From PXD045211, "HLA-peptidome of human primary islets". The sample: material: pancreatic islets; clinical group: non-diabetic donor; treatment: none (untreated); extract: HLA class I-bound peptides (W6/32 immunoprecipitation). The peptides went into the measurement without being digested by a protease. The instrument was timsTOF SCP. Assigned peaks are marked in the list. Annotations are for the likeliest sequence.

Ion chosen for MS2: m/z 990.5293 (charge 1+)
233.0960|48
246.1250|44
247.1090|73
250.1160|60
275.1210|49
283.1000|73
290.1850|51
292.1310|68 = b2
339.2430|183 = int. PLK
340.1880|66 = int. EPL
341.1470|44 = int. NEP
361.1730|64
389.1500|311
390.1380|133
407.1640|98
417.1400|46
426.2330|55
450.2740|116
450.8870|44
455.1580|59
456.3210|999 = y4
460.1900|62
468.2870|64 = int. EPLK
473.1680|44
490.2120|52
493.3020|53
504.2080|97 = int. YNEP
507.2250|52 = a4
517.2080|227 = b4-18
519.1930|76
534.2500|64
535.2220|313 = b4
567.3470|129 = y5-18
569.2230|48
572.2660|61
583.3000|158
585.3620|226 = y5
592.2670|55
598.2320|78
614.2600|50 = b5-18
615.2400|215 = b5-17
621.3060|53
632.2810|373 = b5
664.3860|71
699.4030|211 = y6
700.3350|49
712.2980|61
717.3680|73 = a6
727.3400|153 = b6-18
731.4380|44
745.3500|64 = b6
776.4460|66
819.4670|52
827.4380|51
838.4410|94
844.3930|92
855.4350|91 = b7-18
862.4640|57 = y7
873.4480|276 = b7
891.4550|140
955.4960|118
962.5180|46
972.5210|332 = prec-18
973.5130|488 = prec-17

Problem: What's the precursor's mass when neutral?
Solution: From (m/z − 1.00728) × 1 we get 989.522 Da.

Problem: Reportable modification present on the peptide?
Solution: No modifications to list.

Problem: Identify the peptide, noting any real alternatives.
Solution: QYNEPLKV
Confidence in the match: very high

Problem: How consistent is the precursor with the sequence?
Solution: Theory gives m/z 990.5255; the error is then +3.9 ppm.